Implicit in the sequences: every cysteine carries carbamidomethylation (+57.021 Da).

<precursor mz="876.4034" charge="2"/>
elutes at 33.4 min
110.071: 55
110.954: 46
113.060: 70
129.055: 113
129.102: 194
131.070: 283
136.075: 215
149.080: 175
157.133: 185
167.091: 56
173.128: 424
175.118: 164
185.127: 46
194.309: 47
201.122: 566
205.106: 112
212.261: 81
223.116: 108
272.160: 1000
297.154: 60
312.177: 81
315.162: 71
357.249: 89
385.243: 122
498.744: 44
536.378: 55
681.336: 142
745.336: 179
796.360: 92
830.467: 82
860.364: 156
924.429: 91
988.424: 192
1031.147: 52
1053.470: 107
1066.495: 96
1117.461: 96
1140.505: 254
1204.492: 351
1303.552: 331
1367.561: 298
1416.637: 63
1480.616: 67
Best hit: TVAIYSEQDTGQM[Oxidation]HR
Conf.: very high
Alternatives: nothing close
PTMs: oxidation on M13
Elemental formula: C72H114N22O27S
Theoretical neutral mass: 1750.7944 Da
Precursor mass error: -1.3 ppm
Bond coverage: 10 of 14
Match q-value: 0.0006
Taxon: Homo sapiens
Assignments: 175.118 y1+, 312.177 y2+, 745.336 y6+, 860.364 y7+, 988.424 y8+, 1117.461 y9+, 1204.492 y10+, 1367.561 y11+, 201.122 b2+, 272.160 b3+, 385.243 b4+, 681.336 y6-CH4SO+, 796.360 y7-CH4SO+, 924.429 y8-CH4SO+, 1053.470 y9-CH4SO+, 1140.505 y10-CH4SO+, 1303.552 y11-CH4SO+, 1416.637 y12-CH4SO+, 173.128 a2+, 357.249 a4+, 157.133 int(AI-CO), 185.127 int(AI), 110.071 H immonium, 136.075 Y immonium

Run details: The sample is from Homo sapiens. Recorded for this sample: material: cultured cells incubated with human plasma; treatment: human plasma and biotin (TurboID proximity labeling); extract: streptavidin pull-down of biotinylated proteins. Peptides were produced with trypsin as the protease. Instrument = Q Exactive; fragmentation = HCD.